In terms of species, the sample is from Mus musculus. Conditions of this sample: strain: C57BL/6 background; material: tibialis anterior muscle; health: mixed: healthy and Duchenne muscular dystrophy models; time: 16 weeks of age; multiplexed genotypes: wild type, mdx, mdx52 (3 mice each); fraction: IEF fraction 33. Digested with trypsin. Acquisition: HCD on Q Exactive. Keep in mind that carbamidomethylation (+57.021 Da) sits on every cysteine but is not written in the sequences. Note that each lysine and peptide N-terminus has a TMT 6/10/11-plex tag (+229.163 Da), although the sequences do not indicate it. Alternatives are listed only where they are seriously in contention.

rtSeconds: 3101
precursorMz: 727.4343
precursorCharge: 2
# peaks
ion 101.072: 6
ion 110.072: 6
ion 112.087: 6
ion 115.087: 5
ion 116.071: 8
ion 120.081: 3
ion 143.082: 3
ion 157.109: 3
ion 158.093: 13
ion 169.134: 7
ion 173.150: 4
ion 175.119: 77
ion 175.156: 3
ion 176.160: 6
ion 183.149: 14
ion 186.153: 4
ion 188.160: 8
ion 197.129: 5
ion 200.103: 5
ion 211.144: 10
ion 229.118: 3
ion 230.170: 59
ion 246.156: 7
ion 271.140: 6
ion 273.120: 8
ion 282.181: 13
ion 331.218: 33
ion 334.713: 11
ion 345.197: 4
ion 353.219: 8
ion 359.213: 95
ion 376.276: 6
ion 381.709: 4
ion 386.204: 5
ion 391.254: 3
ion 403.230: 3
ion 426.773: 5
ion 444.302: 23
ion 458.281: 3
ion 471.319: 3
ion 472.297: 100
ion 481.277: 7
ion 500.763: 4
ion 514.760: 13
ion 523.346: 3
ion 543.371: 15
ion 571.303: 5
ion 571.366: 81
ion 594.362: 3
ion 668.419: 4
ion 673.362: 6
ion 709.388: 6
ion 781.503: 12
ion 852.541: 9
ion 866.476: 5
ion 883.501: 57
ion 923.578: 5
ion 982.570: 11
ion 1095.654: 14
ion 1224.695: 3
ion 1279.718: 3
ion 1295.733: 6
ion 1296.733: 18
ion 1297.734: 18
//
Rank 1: ELVPIAAQLDR
Estimated probability: 99%
Monoisotopic mass: 1452.8503 Da
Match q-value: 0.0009
Source protein: Short-chain specific acyl-CoA dehydrogenase, mitochondrial (Acads, Q07417)
Fragment ions:
175.12: y1
403.23: y3
673.36: y6
883.50: y8
982.57: y9
1095.65: y10
359.21: b1
472.30: b2
571.37: b3
668.42: b4
781.50: b5
852.54: b6
923.58: b7
157.11: y1-H2O
158.09: y1-NH3
273.12: y2-NH3
386.20: y3-NH3
866.48: y8-NH3
331.22: a1
444.30: a2
543.37: a3
115.09: int(AA-CO)
143.08: int(AA)
169.13: int(VP-CO)
183.15: int(PI-CO)
197.13: int(VP)
200.10: int(AQ)
211.14: int(PI)
229.12: int(LD)
271.14: int(AAQ)
282.18: int(PIA)
353.22: int(PIAA)
481.28: int(PIAAQ)
594.36: int(PIAAQL)
101.07: imm. Q
112.09: imm. R-NH3
230.17: cleaved tag